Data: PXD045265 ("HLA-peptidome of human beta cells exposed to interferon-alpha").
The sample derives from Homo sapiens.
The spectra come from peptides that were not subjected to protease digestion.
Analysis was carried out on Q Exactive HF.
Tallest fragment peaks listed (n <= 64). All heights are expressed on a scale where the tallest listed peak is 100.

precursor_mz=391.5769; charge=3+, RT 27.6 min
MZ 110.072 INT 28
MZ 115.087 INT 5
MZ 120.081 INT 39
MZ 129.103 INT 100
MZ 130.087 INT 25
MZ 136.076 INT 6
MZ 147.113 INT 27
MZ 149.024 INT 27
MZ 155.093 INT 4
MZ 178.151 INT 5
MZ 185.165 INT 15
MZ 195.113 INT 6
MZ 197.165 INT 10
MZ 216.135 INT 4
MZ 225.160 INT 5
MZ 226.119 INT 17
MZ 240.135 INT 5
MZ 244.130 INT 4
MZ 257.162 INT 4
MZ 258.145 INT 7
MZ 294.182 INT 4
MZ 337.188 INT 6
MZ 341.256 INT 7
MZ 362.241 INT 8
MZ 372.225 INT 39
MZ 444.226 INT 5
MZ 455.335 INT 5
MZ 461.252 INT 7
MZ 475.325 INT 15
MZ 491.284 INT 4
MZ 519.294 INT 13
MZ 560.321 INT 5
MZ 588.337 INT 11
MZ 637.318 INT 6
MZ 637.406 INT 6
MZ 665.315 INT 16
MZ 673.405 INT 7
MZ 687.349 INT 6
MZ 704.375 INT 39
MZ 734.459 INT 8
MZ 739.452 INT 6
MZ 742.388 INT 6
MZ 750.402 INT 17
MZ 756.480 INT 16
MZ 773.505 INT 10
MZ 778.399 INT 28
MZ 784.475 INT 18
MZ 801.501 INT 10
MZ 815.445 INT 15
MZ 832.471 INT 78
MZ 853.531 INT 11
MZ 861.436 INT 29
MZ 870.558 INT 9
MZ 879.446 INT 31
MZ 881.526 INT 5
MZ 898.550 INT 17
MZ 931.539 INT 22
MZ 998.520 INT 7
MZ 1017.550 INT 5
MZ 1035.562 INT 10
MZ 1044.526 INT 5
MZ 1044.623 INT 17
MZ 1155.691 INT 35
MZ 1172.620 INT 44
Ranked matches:
* KLVKGQFPQK (firm, 99%)
Modified residues: none
Precursor error: +1.0 ppm
Intensity explained: 52%
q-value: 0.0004
Protein match: Protein TASOR 2 (TASOR2, Q5VWN6)
Location: 389-398
Protein's organism: Homo sapiens
Neutral mass: 1171.709 Da
Residues whose order the peaks leave open: G5-Q6
Explained peaks:
ion	m/z
y(1)-18	129.103
y(7)	832.471
imm(F)	120.081
y(3)	372.225
y(6)	704.375
y(1)	147.113
y(1)-17	130.087
y(8)	931.539
b(7)-17	784.475
y(9)	1044.623
b(8)	898.550
y(7)-17	815.445
y(4)	519.294
a(7)	773.505
b(7)	801.501
a(8)	870.558
b(3)	341.256
y(2)-17	258.145
KGQF internal	461.252
b(6)-17	637.406
y(6)-17	687.349
b(2)-17	225.160
b(8)-17	881.526
y(2)-18	257.162